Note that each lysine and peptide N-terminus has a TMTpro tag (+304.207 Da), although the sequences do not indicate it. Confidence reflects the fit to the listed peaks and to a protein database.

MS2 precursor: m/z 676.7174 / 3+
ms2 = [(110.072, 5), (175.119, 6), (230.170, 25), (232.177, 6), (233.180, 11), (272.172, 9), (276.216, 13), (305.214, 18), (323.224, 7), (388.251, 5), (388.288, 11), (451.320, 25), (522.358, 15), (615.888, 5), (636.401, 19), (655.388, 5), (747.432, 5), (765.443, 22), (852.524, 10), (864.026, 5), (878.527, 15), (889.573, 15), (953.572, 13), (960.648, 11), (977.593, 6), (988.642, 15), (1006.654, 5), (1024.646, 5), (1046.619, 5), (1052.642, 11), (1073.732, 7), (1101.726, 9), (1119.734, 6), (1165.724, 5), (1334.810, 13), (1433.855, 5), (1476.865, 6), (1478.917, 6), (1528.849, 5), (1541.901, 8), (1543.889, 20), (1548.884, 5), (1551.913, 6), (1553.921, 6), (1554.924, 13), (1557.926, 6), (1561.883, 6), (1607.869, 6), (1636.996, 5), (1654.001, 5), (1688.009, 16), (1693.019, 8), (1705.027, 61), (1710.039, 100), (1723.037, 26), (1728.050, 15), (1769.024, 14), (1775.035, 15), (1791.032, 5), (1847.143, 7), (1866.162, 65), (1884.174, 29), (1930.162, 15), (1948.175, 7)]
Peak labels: 305.214: intact tag; 451.320: y1; 522.358: y2; 636.401: y3; 655.388: parent-CH4SO³⁺; 747.432: y4-H2O; 765.443: y4; 878.527: y5; 953.572: b3-H3PO4; 977.593: y6; 1046.619: y7-H3PO4; 1052.642: b4-H3PO4; 1165.724: b5-H3PO4; 1478.917: y8-H3PO4
Top hit: M(ox)KS(ph)VIENAK, 99%
Molecular formula: C67[13C]21H154N15[15N]6O27PS
Calculated monoisotopic mass: 2027.1308 Da
Mass error: -0.2 ppm
Intensity explained: 20%
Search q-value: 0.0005
Species: Homo sapiens
Observed mass: 2027.130 Da
Stretches of unproven order: M1-S3

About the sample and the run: The sample derives from Homo sapiens. Recorded for this sample: material: left ventricular myocardium. Digestion of the proteins employed trypsin. Analysis was carried out on Q Exactive HF-X. The peak lists were processed by MaxQuant, which moves fragments of known charge to their 1+ m/z.